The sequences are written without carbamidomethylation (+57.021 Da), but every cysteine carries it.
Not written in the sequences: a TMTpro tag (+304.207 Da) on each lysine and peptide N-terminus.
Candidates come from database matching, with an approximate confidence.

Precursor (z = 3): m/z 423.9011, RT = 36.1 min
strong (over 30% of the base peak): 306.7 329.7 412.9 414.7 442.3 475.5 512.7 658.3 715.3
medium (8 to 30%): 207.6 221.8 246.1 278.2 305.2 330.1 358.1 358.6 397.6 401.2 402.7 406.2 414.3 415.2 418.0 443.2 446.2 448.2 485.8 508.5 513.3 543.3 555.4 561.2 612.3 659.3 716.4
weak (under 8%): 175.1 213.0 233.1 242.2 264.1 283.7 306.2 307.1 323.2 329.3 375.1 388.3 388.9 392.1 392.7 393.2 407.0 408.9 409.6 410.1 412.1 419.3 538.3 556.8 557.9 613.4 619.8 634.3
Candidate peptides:
#1 HIGPDAEAR [secure]
Mass error: +1.3 ppm | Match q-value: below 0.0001 | From protein: Glycine dehydrogenase (decarboxylating) (gcvP, A0A291Q3R1) | Position in protein: 22-30 | Taxon: Streptomyces formicae | Order taken from the database: none
Interpreted peaks: {"y1": 175.1, "b1++": 221.8, "y2": 246.1, "b2++": 278.2, "b3++": 306.7, "y6++": 329.7, "y7++": 358.6, "y3": 375.1, "b5++": 412.9, "a1": 414.3, "y8++": 414.7, "prec-H2O+++": 418.0, "b1": 442.3, "b1 iso1": 443.2, "y4": 446.2, "b6++": 448.2, "b7++": 512.7, "y5-H2O": 543.3, "b2": 555.4, "y5": 561.2, "b3": 612.3, "b3 iso1": 613.4, "y6": 658.3, "y6 iso1": 659.3, "y7": 715.3, "y7 iso1": 716.4}

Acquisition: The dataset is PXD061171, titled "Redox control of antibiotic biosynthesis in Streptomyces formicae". Sample from Streptomyces formicae. Enzyme: trypsin. Setup: Orbitrap Eclipse, CID. Fragments were measured at unit resolution, so match them within 0.5 m/z.